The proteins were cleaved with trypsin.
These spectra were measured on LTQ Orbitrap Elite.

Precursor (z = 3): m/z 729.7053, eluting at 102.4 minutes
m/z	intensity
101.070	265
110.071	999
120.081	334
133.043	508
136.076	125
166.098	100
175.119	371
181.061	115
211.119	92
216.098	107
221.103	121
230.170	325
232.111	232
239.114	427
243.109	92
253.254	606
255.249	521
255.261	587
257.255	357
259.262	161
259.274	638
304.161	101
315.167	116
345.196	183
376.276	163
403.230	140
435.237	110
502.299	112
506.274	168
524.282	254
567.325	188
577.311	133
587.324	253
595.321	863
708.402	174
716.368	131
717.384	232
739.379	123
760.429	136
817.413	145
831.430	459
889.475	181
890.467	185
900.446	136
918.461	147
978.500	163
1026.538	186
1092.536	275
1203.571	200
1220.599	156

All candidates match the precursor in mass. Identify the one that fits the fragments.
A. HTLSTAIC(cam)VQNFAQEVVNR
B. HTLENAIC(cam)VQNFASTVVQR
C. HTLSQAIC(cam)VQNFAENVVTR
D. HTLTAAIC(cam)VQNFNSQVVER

The answer is D. Matched b and y ions stand at 4 for A, 5 for B, 4 for C and 14 for D.

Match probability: 0.99
Peak labels: 101.070 (imm Q), 110.071 (imm H), 120.081 (imm F), 133.043 (imm C(cam)), 175.119 (y1), 211.119 (a2), 216.098 (int(SQ)), 221.103 (b2-H2O), 239.114 (b2), 243.109 (int(QN)), 304.161 (y2), 315.167 (int(SQV)), 403.230 (y3), 435.237 (b4-H2O), 502.299 (y4), 506.274 (b5-H2O), 524.282 (b5), 567.325 (a6), 577.311 (b6-H2O), 595.321 (b6), 708.402 (b7), 717.384 (y6), 831.430 (y7), 918.461 (y16++), 978.500 (y8), 1092.536 (y9), 1203.571 (y10-NH3), 1220.599 (y10)